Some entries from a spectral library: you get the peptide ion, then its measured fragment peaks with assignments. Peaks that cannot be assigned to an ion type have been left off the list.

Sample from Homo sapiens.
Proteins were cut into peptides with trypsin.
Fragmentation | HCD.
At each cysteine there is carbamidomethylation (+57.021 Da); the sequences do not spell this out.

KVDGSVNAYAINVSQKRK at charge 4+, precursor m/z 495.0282
129.103	127 "y1-H2O"
136.076	505 "imm Y"
157.134	119 "AI-CO internal"
158.093	53 "NA-CO internal"
185.129	49 "AI internal"
186.088	55 "NA internal"
186.123	44 "VN-CO internal"
207.113	132 "AY-CO internal"
214.119	51 "VN internal"
228.135	60 "IN internal"
235.107	110 "AY internal"
285.158	34 "VNA internal"
299.172	81 "AIN internal"
303.214	43 "y2"
306.145	47 "AYA internal"
343.199	37 "b3"
349.152	37 "NAY internal"
350.684	43 "b7^2"
359.154	31 "VDGS internal"
386.204	61 "b8^2"
402.905	34 "y10^3"
421.748	48 "y7-NH3^2"
430.260	274 "y7^2"
459.258	60 "a5"
469.241	162 "b5-H2O"
478.293	39 "y8-NH3^2"
486.802	419 "y8^2"
487.251	286 "b5"
513.811	59 "y9-NH3^2"
522.321	999 "y9^2"
558.325	55 "a6"
568.311	66 "b6-H2O"
586.321	257 "b6"
595.345	56 "y10-NH3^2"
603.852	594 "y10^2"
639.371	296 "y11^2"
646.401	302 "y5"
683.339	65 "b7-NH3"
687.879	47 "y12-NH3^2"
696.393	189 "y12^2"
700.363	240 "b7"
745.471	127 "y6"
754.375	64 "b8-NH3"
771.400	183 "b8"
842.490	45 "y7-NH3"
859.512	261 "y7"
972.598	61 "y8"
1043.635	58 "y9"
ID confidence: 0.99

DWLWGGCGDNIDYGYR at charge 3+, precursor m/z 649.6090
115.051	57 "GG internal"
133.043	202 "imm C(cam)"
136.076	938 "imm Y"
158.093	181 "y1-NH3"
159.091	602 "imm W"
175.119	613 "y1"
201.124	234 "ID-CO internal"
228.134	69 "NI internal"
229.119	63 "ID internal"
274.118	721 "a2"
284.103	412 "b2-H2O"
302.113	999 "b2"
333.087	61 "CGD internal"
338.182	60 "y2"
395.202	285 "y3"
415.198	137 "b3"
558.267	989 "y4"
673.293	791 "y5"
786.372	164 "y6"
900.421	146 "y7"
1072.470	134 "y9"
ID confidence: 0.99

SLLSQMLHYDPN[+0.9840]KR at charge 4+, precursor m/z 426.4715
110.072	119 "imm H"
136.076	12 "imm Y"
173.129	999 "a2"
175.119	134 "y1"
201.123	226 "b2"
216.098	152 "SQ internal"
223.156	13 "LH-CO internal"
251.149	41 "LH internal"
258.151	179 "y4^2"
260.106	11 "QM internal"
273.134	18 "HY-CO internal"
286.187	13 "y2-NH3"
301.132	11 "HY internal"
303.214	610 "y2"
347.138	65 "SQM internal"
382.191	20 "MLH internal"
416.157	56 "HYD internal"
418.241	23 "y3"
465.725	113 "y7^2"
498.265	11 "y4-NH3"
515.294	341 "y4"
522.267	49 "y8^2"
587.788	126 "y9^2"
630.320	43 "y5"
642.813	49 "y10-H2O^2"
651.814	43 "y10^2"
695.332	261 "y11^2"
793.380	164 "y6"
930.436	83 "y7"
1043.525	20 "y8"
1174.557	15 "y9"
ID confidence: 0.99

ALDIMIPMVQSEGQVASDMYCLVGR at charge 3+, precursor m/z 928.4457
136.075	43 "imm Y"
157.133	125 "a2"
175.119	128 "y1"
185.129	197 "b2"
201.105	179 "PM-CO internal"
201.124	106 "LD-CO internal"
217.137	102 "IM-CO internal"
228.135	39 "VQ internal"
229.100	371 "PM internal"
229.119	77 "LD internal"
232.140	946 "y2"
245.133	206 "IM internal"
300.155	547 "b3"
328.168	229 "PMV internal"
331.210	214 "y3"
360.157	253 "DIM internal"
385.244	256 "a4"
413.239	510 "b4"
444.292	154 "y4"
456.225	351 "PMVQ internal"
473.240	131 "LDIM internal"
516.285	178 "a5"
543.257	92 "PMVQS internal"
544.279	999 "b5"
604.322	318 "y5"
629.368	105 "a6"
657.364	395 "b6"
672.300	128 "PMVQSE internal"
767.385	305 "y6"
898.423	316 "y7"
1013.453	247 "y8"
1055.464	90 "y19-NH3^2"
1063.991	191 "y19^2"
1100.484	526 "y9"
1171.525	853 "y10"
1270.592	266 "y11"
1455.672	166 "y13"
1799.789	41 "y16"
ID confidence: 0.99

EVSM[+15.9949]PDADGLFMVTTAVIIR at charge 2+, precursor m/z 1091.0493
120.081	73 "imm F"
175.119	457 "y1"
185.092	112 "PD-CO internal"
201.123	277 "a2"
211.108	376 "b2-H2O"
213.087	411 "PD internal"
217.064	201 "SM[+15.9949]-H2O internal"
229.119	115 "b2"
235.074	206 "SM[+15.9949] internal"
271.176	67 "y2-NH3"
284.124	297 "PDA internal"
288.203	247 "y2"
298.140	620 "b3-H2O"
316.154	254 "b3"
399.151	887 "PDAD internal"
401.287	516 "y3"
445.175	134 "b4-H2O"
456.173	143 "PDADG internal"
463.185	61 "b4"
500.355	327 "y4"
569.258	115 "PDADGL internal"
571.392	258 "y5"
672.438	370 "y6"
773.487	953 "y7"
859.962	62 "y16^2"
872.556	611 "y8"
1003.596	745 "y9"
1059.047	118 "parent-CH4SO^2"
1150.665	999 "y10"
1263.752	111 "y11"
1320.771	526 "y12"
1435.800	247 "y13"
1506.823	150 "y14"
1718.915	344 "y16"
ID confidence: 0.99